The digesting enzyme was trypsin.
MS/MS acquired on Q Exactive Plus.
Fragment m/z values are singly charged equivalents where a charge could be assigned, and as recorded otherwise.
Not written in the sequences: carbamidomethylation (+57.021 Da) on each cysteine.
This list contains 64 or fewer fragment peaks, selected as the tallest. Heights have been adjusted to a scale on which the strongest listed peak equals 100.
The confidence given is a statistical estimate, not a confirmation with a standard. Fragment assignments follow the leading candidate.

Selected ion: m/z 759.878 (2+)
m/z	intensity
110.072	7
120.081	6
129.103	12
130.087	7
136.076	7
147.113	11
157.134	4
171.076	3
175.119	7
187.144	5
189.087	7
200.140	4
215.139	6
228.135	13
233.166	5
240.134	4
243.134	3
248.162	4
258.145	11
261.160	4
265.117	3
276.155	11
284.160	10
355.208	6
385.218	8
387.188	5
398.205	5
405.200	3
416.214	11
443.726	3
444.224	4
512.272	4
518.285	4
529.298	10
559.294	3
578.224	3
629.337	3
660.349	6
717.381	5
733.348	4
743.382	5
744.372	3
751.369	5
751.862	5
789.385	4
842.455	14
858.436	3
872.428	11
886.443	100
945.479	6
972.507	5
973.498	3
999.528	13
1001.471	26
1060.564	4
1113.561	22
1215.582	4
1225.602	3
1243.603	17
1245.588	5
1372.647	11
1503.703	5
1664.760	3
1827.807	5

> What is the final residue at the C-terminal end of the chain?
Lysine (K).

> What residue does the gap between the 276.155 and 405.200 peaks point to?
The observed gap, 129.045, agrees with the residue mass of glutamate (E), 129.043.

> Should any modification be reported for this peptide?
No, none.

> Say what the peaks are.
147.113 (y1), 276.155 (y2), 405.200 (y3), 518.285 (y4), 385.218 (b3), 629.337 (b5), 743.382 (b6), 872.428 (b7), 1001.471 (b8), 1243.603 (b10), 1372.647 (b11), 129.103 (y1-H2O), 130.087 (y1-NH3), 258.145 (y2-H2O), 387.188 (y3-H2O), 1225.602 (b10-H2O), 751.369 (precursor-NH3(2+))

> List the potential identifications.
RLDMLNEELEEK
Chance of being right: 99%
Runners-up: none

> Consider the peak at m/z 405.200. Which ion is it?
Ion y3 is the peak at m/z 405.200: the last 3 residues (EEK), charge 1+.

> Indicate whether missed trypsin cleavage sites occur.
Yes, 1: after R1.

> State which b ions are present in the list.
b3, b5, b6, b7, b8, b10 and b11.

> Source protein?
Chaperone protein ClpB (clpB, A0A7H8UE04), residues 440 to 451.